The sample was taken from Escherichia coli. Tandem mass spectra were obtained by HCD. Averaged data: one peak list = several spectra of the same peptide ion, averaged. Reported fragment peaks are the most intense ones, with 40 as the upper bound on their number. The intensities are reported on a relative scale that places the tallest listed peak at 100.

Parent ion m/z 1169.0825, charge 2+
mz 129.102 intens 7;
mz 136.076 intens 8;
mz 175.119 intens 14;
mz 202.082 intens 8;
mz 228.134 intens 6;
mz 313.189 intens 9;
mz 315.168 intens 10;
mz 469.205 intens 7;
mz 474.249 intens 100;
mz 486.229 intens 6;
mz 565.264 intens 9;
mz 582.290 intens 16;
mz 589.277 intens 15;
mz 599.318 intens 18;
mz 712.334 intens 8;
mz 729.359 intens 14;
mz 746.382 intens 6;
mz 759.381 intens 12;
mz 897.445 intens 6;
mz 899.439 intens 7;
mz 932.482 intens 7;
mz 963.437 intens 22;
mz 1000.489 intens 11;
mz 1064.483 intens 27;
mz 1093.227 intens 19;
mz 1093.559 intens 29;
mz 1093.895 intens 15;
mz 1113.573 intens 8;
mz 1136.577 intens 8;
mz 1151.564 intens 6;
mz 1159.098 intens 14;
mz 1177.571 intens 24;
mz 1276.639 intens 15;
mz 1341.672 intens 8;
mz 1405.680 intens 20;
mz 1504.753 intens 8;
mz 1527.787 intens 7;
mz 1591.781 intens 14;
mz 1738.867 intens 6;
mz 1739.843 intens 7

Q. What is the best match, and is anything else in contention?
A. NSLGNLFSVEVLTGM[Oxidation]GIDPAMR
Confidence: confident

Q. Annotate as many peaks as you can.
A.
y(1)	175.119
y(4)	474.249
y(5)	589.277
y(7)	759.381
y(9)	963.437
y(10)	1064.483
y(11)	1177.571
y(12)	1276.639
y(13)	1405.680
y(14)	1504.753
y(15)	1591.781
b(2)	202.082
b(3)	315.168
b(5)	486.229
b(6)	599.318
b(7)	746.382
b(9)	932.482
y(9)-CH4SO	899.439
y(10)-CH4SO	1000.489
y(11)-CH4SO	1113.573
y(13)-CH4SO	1341.672
y(15)-CH4SO	1527.787
b(5)-NH3	469.205
b(6)-NH3	582.290
b(7)-NH3	729.359
internal NL	228.134

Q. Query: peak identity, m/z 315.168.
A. The ion b(3) gives the peak at m/z 315.168; it corresponds to the first 3 residues (NSL), charge 1+.